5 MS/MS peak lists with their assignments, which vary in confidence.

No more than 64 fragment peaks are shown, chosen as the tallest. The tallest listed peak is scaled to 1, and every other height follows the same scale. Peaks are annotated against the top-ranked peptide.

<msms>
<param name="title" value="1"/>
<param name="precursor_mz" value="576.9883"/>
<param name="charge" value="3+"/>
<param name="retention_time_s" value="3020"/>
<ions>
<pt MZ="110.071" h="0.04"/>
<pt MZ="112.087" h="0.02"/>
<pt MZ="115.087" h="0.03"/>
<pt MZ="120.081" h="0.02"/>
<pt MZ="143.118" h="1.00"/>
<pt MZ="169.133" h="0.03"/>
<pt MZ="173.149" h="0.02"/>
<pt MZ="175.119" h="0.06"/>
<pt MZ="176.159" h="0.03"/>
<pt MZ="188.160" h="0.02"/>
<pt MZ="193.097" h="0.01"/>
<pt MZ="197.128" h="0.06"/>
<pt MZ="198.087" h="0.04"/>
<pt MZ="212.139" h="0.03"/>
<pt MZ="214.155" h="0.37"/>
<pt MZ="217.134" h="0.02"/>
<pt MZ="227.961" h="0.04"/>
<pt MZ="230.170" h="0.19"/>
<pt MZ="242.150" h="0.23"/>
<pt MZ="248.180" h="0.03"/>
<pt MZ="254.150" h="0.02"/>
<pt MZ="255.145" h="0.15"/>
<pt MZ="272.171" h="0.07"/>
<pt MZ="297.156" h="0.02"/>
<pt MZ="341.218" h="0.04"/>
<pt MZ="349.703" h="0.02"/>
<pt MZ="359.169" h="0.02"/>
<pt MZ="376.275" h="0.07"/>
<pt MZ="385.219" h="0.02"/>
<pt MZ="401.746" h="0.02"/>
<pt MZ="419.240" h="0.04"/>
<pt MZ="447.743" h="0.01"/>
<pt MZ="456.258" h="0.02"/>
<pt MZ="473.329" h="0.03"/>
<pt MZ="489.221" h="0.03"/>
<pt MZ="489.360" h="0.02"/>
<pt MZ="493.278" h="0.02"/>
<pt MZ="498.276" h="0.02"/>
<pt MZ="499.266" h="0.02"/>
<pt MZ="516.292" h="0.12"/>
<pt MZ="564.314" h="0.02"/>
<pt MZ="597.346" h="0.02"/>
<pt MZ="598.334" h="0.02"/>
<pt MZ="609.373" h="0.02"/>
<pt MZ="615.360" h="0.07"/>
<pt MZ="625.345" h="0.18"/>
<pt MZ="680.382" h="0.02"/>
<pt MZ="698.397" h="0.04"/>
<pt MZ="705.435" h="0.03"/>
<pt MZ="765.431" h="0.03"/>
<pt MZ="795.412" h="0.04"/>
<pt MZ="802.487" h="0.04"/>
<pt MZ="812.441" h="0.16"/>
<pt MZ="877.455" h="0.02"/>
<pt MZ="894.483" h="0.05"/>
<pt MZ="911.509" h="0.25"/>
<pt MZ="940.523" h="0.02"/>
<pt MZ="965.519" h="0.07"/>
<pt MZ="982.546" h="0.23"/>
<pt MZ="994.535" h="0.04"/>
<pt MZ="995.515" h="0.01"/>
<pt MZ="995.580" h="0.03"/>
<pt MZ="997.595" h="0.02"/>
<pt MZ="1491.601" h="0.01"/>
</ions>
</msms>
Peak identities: 376.28 [y1]; 489.36 [y2]; 705.44 [y4]; 802.49 [y5]; 401.75 [y5(2+)]; 489.22 [b4]; 359.17 [b6(2+)]; 110.07 [Imm-H]; 230.17 [tag ion]
Candidates, best first:
- HDVHVELPPSELK(+229.16) (0.65)
Precursor neutral mass: 1727.943 Da

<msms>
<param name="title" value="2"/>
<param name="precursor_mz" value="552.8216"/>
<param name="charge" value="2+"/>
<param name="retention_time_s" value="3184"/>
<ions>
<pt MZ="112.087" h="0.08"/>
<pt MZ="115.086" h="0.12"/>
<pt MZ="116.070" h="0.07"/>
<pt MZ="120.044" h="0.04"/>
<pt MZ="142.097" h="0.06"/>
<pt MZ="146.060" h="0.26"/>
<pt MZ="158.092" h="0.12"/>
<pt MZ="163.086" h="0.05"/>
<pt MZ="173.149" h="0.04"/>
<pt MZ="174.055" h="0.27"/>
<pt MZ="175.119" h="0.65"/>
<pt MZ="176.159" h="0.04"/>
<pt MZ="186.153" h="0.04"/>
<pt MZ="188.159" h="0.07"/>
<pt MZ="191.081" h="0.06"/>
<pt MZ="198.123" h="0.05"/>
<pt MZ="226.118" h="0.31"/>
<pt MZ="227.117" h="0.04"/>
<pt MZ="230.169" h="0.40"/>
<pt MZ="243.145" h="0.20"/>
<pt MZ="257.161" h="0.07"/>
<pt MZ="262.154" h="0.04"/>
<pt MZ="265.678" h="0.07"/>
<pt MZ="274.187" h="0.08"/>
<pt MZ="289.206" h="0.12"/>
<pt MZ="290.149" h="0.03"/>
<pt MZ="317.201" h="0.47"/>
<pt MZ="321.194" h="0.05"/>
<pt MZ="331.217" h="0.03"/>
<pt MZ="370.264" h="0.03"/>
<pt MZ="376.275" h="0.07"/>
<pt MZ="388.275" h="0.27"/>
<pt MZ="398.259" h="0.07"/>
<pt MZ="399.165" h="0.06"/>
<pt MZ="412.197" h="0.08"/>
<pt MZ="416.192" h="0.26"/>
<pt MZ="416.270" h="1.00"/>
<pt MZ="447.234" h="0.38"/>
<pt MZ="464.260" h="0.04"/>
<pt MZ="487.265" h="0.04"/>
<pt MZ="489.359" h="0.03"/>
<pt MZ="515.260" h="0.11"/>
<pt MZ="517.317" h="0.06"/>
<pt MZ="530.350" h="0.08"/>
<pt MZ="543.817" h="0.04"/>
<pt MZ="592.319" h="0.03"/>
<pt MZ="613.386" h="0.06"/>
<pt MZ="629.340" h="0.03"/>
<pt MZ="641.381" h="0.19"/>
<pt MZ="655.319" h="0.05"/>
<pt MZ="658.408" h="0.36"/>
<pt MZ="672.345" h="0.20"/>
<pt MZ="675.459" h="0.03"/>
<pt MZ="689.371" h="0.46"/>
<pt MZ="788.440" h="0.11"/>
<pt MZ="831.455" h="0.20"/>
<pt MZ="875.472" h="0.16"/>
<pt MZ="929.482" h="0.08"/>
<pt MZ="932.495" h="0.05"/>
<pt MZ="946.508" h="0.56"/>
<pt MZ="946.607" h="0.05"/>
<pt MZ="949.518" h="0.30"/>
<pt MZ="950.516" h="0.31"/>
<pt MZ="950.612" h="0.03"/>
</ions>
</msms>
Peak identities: 175.12 [y1]; 274.19 [y2]; 464.26 [y3]; 592.32 [y4]; 689.37 [y5]; 788.44 [y6]; 317.20 [b1]; 416.27 [b2]; 641.38 [b4]; 831.46 [b5]; 158.09 [y1-17]; 257.16 [y2-17]; 447.23 [y3-17]; 672.35 [y5-17]; 398.26 [b2-18]; 289.21 [a1]; 388.28 [a2]; 613.39 [a4]; 543.82 [parent-18(2+)]; 198.12 [int PQ-28]; 226.12 [int PQ]; 262.15 [int W(+3.99)V-28]; 290.15 [int W(+3.99)V]; 416.19 [int PQW(+3.99)]; 515.26 [int VPQW(+3.99)]; 112.09 [Imm-R-17]; 230.17 [tag ion]
Candidates, best first:
- (+229.16)-SVPQW(+3.99)VR (0.90)
Calculated mass: 1103.6290 Da | Source protein: Large ribosomal subunit protein eL39 (RpL39, O16130) | Species: Drosophila melanogaster | Precursor neutral mass: 1103.629 Da

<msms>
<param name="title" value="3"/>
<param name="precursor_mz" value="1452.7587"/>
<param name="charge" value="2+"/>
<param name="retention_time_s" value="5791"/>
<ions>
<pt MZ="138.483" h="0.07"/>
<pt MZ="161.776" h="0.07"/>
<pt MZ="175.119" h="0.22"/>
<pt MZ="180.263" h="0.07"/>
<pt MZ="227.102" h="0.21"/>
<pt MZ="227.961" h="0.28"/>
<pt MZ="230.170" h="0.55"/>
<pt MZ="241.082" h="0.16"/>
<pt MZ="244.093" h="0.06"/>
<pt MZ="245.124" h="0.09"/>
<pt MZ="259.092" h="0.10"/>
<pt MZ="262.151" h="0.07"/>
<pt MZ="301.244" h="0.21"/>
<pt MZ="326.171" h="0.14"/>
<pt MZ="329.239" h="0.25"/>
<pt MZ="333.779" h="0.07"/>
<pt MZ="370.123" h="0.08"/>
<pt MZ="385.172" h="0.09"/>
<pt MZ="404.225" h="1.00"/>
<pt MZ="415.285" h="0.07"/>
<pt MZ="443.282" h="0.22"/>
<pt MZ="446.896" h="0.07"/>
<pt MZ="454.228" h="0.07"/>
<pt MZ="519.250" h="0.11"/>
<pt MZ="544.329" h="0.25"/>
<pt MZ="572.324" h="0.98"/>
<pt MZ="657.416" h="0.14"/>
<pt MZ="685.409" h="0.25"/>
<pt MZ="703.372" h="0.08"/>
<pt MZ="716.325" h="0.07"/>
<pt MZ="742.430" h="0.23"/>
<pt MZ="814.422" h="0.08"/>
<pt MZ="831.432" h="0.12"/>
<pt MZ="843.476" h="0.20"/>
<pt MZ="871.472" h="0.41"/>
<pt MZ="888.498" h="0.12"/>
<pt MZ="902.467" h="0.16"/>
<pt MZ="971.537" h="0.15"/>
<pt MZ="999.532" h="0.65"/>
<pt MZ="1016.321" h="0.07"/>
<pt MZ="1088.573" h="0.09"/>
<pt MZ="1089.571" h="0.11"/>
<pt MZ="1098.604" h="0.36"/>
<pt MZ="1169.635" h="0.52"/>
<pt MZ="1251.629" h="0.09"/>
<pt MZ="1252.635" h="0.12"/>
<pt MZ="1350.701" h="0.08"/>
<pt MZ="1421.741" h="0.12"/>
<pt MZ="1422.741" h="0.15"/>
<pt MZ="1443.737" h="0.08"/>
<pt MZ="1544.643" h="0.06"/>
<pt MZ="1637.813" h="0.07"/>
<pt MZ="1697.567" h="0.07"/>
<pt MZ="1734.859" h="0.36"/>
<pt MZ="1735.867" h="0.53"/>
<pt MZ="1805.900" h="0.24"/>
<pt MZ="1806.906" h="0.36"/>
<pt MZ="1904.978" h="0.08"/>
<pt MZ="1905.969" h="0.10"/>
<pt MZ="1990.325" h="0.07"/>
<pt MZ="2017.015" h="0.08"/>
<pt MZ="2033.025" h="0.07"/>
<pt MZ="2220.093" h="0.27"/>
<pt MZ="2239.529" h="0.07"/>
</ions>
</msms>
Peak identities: 175.12 [y1]; 262.15 [y2]; 404.23 [y4]; 519.25 [y5]; 703.37 [y7]; 831.43 [y8]; 902.47 [y9]; 1088.57 [y11]; 1251.63 [y12]; 1350.70 [y13]; 1421.74 [y14]; 1637.81 [y16]; 1734.86 [y17]; 1805.90 [y18]; 1904.98 [y19]; 2033.03 [y20]; 329.24 [b1]; 443.28 [b2]; 572.32 [b3]; 685.41 [b4]; 742.43 [b5]; 871.47 [b6]; 999.53 [b7]; 1098.60 [b8]; 1169.64 [b9]; 245.12 [y2-17]; 301.24 [a1]; 415.29 [a2]; 544.33 [a3]; 657.42 [a4]; 843.48 [a6]; 971.54 [a7]; 1443.74 [parent-17(2+)]; 244.09 [int NE]; 385.17 [int APSE]; 230.17 [tag ion]; 1089.57 [y11 13C]; 1252.64 [y12 13C]; 1422.74 [y14 13C]; 1735.87 [y17 13C]; 1806.91 [y18 13C]; 1905.97 [y19 13C]
Candidates, best first:
- (+229.16)-VNEIGEQVAPSEAVYSVAQALDAASR via the M+1 peak (0.99)
Calculated mass: 2902.4875 Da | Source protein: Multifunctional protein r (r, P05990) | Species: Drosophila melanogaster | Precursor neutral mass: 2903.503 Da (M+1 peak)

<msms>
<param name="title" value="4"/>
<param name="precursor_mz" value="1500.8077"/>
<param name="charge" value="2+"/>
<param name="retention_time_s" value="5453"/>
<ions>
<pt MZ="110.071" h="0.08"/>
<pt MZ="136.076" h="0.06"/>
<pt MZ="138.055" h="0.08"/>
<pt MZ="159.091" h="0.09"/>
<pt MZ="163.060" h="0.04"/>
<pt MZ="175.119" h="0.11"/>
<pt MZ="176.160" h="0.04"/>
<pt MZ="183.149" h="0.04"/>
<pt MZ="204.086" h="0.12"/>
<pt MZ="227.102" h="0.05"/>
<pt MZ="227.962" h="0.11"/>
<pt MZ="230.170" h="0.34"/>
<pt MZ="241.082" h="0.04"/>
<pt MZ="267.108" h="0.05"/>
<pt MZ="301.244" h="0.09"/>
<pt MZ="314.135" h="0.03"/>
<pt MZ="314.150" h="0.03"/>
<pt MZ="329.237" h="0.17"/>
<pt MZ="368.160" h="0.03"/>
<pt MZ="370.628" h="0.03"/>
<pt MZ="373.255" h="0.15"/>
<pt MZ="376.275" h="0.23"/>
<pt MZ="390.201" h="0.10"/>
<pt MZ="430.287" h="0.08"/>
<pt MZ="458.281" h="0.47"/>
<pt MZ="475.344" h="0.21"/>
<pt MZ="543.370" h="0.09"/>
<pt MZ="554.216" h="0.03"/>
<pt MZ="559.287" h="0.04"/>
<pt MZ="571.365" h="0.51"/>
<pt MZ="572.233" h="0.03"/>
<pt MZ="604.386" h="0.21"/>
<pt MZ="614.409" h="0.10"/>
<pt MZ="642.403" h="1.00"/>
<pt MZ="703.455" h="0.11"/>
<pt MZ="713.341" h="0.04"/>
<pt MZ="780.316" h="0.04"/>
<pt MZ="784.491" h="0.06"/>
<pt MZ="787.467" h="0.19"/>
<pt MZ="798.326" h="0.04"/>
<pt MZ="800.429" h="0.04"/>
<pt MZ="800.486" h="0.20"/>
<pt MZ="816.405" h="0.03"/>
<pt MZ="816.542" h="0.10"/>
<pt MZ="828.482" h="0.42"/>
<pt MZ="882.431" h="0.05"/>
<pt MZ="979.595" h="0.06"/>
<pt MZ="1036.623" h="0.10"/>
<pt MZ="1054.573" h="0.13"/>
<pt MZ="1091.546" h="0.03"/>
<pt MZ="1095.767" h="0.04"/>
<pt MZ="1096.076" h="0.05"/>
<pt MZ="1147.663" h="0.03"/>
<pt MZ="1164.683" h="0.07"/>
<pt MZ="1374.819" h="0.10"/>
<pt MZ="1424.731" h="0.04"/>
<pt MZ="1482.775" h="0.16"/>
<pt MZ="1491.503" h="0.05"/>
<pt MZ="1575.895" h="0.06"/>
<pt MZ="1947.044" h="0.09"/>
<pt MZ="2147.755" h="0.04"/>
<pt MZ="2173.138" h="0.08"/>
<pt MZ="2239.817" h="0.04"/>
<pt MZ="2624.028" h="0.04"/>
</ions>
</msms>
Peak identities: 376.28 [y1]; 475.34 [y2]; 604.39 [y3]; 703.46 [y4]; 816.54 [y5]; 979.60 [y6]; 1036.62 [y7]; 1164.68 [y8]; 1374.82 [y10]; 1575.90 [y13]; 329.24 [b1]; 458.28 [b2]; 571.37 [b3]; 642.40 [b4]; 828.48 [b5]; 1054.57 [b7]; 1424.73 [b11]; 1147.66 [y8-17]; 301.24 [a1]; 430.29 [a2]; 543.37 [a3]; 614.41 [a4]; 800.49 [a5]; 227.10 [int PE]; 559.29 [int PIQGY]; 136.08 [Imm-Y]; 159.09 [Imm-W]; 230.17 [tag ion]
Candidates, best first:
- (+229.16)-VELAWPEPASDGGSPIQGYIVEVK(+229.16) via the M+1 peak (0.99)
Calculated mass: 2998.6057 Da | Source protein: Bent, isoform F (bt, D1YSG0) | Species: Drosophila melanogaster | Precursor neutral mass: 2999.601 Da (M+1 peak)

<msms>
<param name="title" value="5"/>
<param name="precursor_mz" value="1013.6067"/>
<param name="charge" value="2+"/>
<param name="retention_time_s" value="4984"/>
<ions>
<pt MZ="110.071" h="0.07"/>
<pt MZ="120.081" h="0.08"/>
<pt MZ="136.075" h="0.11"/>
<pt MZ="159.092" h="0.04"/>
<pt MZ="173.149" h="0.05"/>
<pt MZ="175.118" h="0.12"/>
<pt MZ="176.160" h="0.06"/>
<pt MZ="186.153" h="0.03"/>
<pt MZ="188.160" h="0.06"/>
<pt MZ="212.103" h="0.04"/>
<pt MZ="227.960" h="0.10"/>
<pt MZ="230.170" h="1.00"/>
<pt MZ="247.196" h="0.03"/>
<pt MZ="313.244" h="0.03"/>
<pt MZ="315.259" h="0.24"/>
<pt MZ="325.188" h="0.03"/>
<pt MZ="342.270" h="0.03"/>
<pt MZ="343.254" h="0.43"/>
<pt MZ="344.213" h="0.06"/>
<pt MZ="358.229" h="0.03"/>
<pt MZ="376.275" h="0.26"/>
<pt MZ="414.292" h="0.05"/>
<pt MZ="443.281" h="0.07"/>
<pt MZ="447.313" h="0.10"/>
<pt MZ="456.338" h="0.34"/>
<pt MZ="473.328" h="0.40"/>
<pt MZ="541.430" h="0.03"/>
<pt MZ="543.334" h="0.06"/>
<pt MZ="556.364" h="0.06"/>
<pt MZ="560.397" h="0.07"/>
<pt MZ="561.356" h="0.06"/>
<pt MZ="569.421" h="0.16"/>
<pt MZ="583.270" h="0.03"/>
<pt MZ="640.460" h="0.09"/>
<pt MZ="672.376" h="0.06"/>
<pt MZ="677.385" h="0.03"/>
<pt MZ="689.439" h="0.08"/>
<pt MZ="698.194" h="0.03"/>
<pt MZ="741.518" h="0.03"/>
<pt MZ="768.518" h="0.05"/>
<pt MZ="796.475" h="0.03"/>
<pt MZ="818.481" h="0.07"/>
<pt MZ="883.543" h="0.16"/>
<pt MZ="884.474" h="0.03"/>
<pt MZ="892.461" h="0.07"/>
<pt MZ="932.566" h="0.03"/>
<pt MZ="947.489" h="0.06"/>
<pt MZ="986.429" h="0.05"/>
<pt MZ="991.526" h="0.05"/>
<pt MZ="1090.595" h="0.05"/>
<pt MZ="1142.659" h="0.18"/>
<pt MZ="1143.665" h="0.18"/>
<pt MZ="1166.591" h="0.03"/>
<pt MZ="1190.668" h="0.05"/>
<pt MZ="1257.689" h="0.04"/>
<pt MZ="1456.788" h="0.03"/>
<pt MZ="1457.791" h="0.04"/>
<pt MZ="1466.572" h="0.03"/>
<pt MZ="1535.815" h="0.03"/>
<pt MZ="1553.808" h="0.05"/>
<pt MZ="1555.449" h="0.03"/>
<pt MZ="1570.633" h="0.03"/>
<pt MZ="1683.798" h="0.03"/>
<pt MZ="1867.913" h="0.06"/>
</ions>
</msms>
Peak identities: 376.28 [y1]; 447.31 [y2]; 560.40 [y3]; 689.44 [y4]; 818.48 [y5]; 1142.66 [y8]; 1257.69 [y9]; 1456.79 [y11]; 343.25 [b1]; 456.34 [b2]; 569.42 [b3]; 640.46 [b4]; 768.52 [b5]; 883.54 [b6]; 315.26 [a1]; 541.43 [a3]; 325.19 [int PNL]; 583.27 [int PNLEE]; 230.17 [tag ion]; 1143.67 [y8 13C]; 1457.79 [y11 13C]
Candidates, best first:
- (+229.16)-ILIAQDPNLEELAK(+229.16) via the M+1 peak (0.99)
Calculated mass: 2024.1923 Da | Source protein: GH23390p (Dmel\CG6028, Q95SI7) | Species: Drosophila melanogaster | Precursor neutral mass: 2025.199 Da (M+1 peak)

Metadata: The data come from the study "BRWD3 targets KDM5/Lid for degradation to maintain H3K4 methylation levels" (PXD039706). Taxonomy: Drosophila melanogaster. Sample conditions: material: embryos; time: 18-24 h after egg laying; extract: anti-HA immunoprecipitation; mixed conditions: BRWD3-HA IP and Oregon-R control IP, 3 replicates each. Proteins were proteolysed with trypsin. Precursors were fragmented using HCD; instrument: Orbitrap Fusion.